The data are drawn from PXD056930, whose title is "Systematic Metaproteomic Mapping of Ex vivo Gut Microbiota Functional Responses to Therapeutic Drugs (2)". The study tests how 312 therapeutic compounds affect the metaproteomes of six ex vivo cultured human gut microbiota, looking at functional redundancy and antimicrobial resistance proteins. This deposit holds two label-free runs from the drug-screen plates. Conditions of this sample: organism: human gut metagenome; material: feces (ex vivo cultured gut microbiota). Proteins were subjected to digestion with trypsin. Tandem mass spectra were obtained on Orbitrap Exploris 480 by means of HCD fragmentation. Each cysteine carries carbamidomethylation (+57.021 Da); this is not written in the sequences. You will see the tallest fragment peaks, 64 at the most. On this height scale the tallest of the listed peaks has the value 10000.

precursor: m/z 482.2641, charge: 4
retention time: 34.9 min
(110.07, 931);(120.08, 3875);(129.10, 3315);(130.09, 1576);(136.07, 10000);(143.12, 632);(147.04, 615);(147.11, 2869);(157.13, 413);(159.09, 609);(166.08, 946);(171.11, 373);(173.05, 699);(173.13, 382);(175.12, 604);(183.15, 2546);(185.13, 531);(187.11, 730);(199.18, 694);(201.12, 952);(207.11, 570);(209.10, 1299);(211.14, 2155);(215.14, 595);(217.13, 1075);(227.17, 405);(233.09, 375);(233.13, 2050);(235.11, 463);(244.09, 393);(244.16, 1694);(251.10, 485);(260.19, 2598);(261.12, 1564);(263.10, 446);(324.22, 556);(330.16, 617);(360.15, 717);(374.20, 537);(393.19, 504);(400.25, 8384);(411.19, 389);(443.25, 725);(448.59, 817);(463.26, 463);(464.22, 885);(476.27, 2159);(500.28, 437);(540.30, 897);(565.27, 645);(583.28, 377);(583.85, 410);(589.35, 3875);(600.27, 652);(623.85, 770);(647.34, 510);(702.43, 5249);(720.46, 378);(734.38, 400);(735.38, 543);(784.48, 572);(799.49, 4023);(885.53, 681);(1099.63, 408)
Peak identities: 147.11: y1 | 244.16: y2 | 784.48: y7 | 885.53: y8 | 1099.63: y10 | 623.85: y11 2+ | 448.59: y12 3+ | 209.10: b2 | 411.19: b4 | 583.28: b6 | 129.10: y1-H2O | 130.09: y1-NH3 | 393.19: b4-H2O | 464.22: b5-H2O | 565.27: b6-H2O | 360.15: int(PFD) | 110.07: H immonium | 120.08: F immonium
Best hit: AHTTATPFDVTGLKELPK
Confidence: 99%
Next best: -
Molecular formula: C87H140N22O27
Calculated monoisotopic mass: 1925.0258 Da
Intensity explained: 26%
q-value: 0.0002
Residues the ladder does not order: A1-H2, A5-T6, D9-V10, G12-L16
Probable co-eluting peptide: YPLISELK, charge 2, m/z 481.78; its peaks: 260.19: y2 | 261.12: b2 | 374.20: b3 | 476.27: y4 | 589.35: y5 | 702.43: y6 | 799.49: y7